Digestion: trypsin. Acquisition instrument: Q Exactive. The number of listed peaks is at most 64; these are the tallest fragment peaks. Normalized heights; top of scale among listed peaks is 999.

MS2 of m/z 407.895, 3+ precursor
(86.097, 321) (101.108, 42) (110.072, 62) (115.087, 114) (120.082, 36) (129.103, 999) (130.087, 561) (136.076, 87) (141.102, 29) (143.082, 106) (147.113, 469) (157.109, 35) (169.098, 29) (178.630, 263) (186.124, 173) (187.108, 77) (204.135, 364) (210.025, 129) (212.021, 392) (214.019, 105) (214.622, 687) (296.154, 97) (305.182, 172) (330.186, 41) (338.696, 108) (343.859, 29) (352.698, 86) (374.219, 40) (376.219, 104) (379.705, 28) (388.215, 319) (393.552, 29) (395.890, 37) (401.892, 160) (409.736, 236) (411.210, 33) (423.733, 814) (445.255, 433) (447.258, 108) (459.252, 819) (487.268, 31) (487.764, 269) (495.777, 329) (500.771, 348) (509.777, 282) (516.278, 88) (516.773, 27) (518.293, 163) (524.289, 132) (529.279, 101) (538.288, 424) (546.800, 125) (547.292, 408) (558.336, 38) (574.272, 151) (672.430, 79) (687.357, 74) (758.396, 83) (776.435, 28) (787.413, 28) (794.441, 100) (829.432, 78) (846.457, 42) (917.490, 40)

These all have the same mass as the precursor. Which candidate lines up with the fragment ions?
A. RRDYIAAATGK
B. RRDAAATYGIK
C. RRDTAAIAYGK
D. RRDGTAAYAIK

Select A (RRDYIAAATGK).

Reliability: almost certain
Explained peaks:
| m/z | ion |
|---|---|
| 86.097 | immonium L/I |
| 101.108 | immonium K |
| 115.087 | internal AA-CO |
| 129.103 | y1-H2O |
| 130.087 | y1-NH3 |
| 136.076 | immonium Y |
| 143.082 | internal AA |
| 147.113 | y1 |
| 157.109 | b2(2+) |
| 186.124 | y2-H2O |
| 187.108 | y2-NH3 |
| 204.135 | y2 |
| 214.622 | b3(2+) |
| 296.154 | b4(2+) |
| 305.182 | y3 |
| 352.698 | b5(2+) |
| 376.219 | y4 |
| 379.705 | b6-NH3(2+) |
| 388.215 | b6(2+) |
| 401.892 | parent-H2O(3+) |
| 411.210 | b3-NH3 |
| 423.733 | b7(2+) |
| 447.258 | y5 |
| 459.252 | b8(2+) |
| 500.771 | b9-H2O(2+) |
| 509.777 | b9(2+) |
| 518.293 | y6 |
| 524.289 | y10-H2O(2+) |
| 529.279 | b10-H2O(2+) |
| 538.288 | b10(2+) |
| 574.272 | b4-NH3 |
| 687.357 | b5-NH3 |
| 758.396 | b6-NH3 |
| 776.435 | y8-H2O |
| 794.441 | y8 |
| 829.432 | b7-NH3 |
| 846.457 | b7 |
| 917.490 | b8 |